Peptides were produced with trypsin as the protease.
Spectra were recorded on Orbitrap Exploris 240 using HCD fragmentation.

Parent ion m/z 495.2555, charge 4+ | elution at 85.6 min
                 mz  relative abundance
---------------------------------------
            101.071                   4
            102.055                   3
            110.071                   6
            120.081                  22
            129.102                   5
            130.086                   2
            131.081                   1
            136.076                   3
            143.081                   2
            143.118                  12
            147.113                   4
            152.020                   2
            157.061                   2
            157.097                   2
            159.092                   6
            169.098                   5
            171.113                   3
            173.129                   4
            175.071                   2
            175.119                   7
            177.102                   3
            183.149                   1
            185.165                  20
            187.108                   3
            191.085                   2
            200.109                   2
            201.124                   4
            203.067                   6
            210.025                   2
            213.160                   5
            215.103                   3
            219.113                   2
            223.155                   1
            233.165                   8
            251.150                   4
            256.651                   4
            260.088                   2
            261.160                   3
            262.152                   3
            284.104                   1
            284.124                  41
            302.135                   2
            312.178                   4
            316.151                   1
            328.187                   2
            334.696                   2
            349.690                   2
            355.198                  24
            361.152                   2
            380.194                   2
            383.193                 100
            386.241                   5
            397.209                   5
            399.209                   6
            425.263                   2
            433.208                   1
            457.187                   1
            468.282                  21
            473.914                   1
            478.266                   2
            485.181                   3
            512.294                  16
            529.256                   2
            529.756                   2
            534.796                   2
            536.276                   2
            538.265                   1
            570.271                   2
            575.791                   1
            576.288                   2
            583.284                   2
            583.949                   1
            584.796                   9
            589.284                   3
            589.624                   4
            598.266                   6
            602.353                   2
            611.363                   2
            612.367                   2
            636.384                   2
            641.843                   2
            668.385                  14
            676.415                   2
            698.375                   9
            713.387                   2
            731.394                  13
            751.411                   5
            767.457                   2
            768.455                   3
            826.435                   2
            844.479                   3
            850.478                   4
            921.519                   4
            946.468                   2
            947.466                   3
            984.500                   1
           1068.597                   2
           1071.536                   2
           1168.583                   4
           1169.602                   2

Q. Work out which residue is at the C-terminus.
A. Arginine (R).

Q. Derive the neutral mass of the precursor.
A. Applying (m/z − 1.00728) × 4 yields 1976.993 Da.

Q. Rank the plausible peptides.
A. ILSMDHIPSGTQWLHSR, confident, 99%

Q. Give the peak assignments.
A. 101.071 = Q immonium | 110.071 = H immonium | 159.092 = W immonium | 175.119 = y1 | 200.109 = y3^2 | 256.651 = y4^2 | 262.152 = y2 | 349.690 = y5^2 | 399.209 = y3 | 512.294 = y4 | 536.276 = y9^2 | 575.791 = y10-H2O^2 | 576.288 = y10-NH3^2 | 584.796 = y10^2 | 698.375 = y5 | 826.435 = y6 | 984.500 = y8 | 1071.536 = y9 | 1168.583 = y10

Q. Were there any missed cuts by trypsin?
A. No site was missed.

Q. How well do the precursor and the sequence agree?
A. The error is +1.9 ppm relative to the theoretical m/z of 495.2545.

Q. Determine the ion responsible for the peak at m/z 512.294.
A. That peak, m/z 512.294, is y4: the last 4 residues (LHSR), charge 1+.

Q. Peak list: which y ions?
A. y1, y2, y3, y4, y5, y6, y8, y9 and y10.